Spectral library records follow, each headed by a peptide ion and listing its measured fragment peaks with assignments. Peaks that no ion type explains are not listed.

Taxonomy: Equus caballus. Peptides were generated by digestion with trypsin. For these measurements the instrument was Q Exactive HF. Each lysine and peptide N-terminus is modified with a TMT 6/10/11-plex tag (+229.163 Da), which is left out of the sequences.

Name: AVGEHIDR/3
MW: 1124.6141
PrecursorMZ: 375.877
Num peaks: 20
110.072 56 imm(H)
112.087 2 imm(R-NH3)
158.092 3 y1-NH3
175.119 22 y1
230.170 100 cleaved tag
270.648 8 y4++
273.119 4 y2-NH3
273.212 4 a1
290.146 9 y2
301.207 11 b1
362.202 1 b5++
372.281 2 a2
400.275 6 b2
403.230 19 y3
413.214 2 y7++
457.297 12 b3
540.288 4 y4
558.344 9 a4
586.340 14 b4
726.353 3 y6
Conf.: almost certain